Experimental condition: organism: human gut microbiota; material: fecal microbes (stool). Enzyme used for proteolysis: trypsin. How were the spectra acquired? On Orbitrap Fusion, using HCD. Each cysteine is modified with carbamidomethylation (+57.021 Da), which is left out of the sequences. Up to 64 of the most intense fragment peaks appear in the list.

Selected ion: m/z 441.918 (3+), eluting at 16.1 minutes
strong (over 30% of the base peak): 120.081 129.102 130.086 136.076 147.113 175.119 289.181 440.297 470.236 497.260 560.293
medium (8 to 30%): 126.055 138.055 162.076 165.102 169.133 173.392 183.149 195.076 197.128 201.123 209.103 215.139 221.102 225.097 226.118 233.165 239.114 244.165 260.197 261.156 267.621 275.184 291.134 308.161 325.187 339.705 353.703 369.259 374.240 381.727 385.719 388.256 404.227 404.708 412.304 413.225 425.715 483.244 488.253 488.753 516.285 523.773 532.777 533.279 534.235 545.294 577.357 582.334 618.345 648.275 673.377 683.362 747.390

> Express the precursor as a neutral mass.
Multiplying (m/z − 1.00728) by 3 gives a neutral mass of 1322.732 Da.

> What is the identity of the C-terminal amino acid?
It is lysine (K).

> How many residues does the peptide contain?
12 residues long.

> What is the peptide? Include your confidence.
RVLAHETEGALK
Confidence: firm

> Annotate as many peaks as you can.
147.113: y1
260.197: y2
388.256: y4
618.345: y6
747.390: y7
369.259: b3
440.297: b4
577.357: b5
289.181: b5²⁺
353.703: b6²⁺
404.227: b7²⁺
497.260: b9²⁺
532.777: b10²⁺
129.102: y1-H2O
130.086: y1-NH3
120.081: b2-NH3²⁺
488.253: b9-H2O²⁺
523.773: b10-H2O²⁺
412.304: a4

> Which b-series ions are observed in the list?
b3, b4, b5, b6, b7, b9 and b10.

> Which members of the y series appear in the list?
y1, y2, y4, y6 and y7.